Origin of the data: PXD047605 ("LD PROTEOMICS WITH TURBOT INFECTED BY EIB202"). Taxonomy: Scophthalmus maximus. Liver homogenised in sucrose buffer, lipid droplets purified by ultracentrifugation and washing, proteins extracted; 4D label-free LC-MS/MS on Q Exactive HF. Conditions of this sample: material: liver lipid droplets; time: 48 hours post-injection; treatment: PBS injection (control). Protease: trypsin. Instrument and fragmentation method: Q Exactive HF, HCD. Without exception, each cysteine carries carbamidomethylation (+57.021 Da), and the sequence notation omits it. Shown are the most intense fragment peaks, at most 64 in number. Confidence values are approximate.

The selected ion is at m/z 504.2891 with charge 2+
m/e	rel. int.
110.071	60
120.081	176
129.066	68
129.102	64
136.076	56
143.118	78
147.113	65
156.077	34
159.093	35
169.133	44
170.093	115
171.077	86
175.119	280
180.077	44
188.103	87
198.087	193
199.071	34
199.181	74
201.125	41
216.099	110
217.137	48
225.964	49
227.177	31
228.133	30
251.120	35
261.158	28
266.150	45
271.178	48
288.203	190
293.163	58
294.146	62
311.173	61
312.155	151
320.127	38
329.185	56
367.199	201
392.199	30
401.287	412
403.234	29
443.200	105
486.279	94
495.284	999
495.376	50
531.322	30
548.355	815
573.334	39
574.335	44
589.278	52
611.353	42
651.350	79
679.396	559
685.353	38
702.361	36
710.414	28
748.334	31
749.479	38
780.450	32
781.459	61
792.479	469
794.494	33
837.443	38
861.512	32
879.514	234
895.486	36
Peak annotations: imm F = 120.081, y1 = 175.119, a2 = 188.103, b2-H2O = 198.087, b2-NH3 = 199.071, int LI-CO = 199.181, int SL = 201.125, b2 = 216.099, int LI = 227.177, int FL = 261.158, y2-NH3 = 271.178, y2 = 288.203, b3-H2O = 311.173, b3-NH3 = 312.155, b3 = 329.185, int LMF = 392.199, y3 = 401.287, b4-NH3 = 443.200, parent-H2O 2+ = 495.284, y4 = 548.355, b5-H2O = 589.278, y5 = 679.396, b6-H2O = 702.361, y6 = 792.479, y7 = 879.514
Assignment: QSLMFLIR
Confidence in the match: 0.99
Runners-up: none close
Chemical formula: C46H78N12O11S
Bonds covered: 7 of 7
Specificity: one end was not made by the enzyme
Order not shown by the fragments: none